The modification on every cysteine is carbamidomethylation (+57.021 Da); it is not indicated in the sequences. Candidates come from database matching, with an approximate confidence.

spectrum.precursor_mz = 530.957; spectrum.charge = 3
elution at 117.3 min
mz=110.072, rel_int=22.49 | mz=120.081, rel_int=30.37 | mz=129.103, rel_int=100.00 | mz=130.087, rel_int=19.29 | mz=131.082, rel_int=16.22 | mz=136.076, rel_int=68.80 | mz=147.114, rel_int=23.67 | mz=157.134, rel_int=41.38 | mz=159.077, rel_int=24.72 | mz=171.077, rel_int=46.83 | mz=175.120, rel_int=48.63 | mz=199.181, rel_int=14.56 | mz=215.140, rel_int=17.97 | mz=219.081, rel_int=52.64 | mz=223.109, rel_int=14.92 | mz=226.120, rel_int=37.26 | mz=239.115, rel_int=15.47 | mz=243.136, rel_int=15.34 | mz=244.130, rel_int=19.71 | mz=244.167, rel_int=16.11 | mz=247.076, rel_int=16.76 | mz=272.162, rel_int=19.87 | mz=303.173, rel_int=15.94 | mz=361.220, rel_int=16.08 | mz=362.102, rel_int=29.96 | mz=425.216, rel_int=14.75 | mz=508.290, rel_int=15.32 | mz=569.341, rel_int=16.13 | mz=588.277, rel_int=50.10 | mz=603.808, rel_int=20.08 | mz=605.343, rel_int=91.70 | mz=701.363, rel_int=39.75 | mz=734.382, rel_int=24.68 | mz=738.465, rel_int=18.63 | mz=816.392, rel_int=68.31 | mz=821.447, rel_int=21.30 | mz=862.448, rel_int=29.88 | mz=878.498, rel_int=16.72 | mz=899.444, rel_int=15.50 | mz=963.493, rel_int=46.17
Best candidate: TGLIDKTQEPFSVR - 0.99
Chemical formula: C70H115N19O23
Explained intensity: 34%
Bonds covered: 10 of 13
Species: Homo sapiens
Labelled peaks: 120.081 [imm(F)], 131.082 [a2], 159.077 [b2], 175.120 [y1], 244.167 [a3], 272.162 [b3], 303.173 [y5++], 361.220 [y3], 508.290 [y4], 603.808 [y10++], 605.343 [y5], 734.382 [y6], 862.448 [y7], 963.493 [y8]

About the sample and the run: Organism(s): Homo sapiens. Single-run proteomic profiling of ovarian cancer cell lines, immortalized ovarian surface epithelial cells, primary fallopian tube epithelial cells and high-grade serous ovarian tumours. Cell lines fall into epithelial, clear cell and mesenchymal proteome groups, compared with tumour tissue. Sample details: material: cell line; strain: IOSE397. Protein cleavage by trypsin. MS2 fragmentation method: HCD.